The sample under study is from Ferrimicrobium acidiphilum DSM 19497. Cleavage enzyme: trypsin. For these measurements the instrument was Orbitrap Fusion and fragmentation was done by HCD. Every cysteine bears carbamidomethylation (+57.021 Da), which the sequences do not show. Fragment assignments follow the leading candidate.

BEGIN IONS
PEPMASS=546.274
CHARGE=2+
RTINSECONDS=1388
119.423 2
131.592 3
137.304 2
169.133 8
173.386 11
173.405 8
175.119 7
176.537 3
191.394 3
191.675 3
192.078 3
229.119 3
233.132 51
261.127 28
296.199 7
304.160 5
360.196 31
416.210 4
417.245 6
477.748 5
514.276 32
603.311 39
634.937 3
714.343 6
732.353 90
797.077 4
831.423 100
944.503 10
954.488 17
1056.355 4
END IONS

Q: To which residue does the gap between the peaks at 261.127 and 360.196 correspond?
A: Gap 99.069: valine (V), residue mass 99.068.

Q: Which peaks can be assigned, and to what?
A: 175.119 y1 | 304.160 y2 | 417.245 y3 | 603.311 y5 | 732.353 y6 | 831.423 y7 | 416.210 y7++ | 944.503 y8 | 261.127 b2 | 360.196 b3 | 714.343 y6-H2O | 296.199 b3-CH4SO | 233.132 a2 | 514.276 precursor-CH4SO++ | 229.119 int. VE

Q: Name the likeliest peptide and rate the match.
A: M(+15.99)LVEGELER
Est. probability: 99%
Could also be: nothing close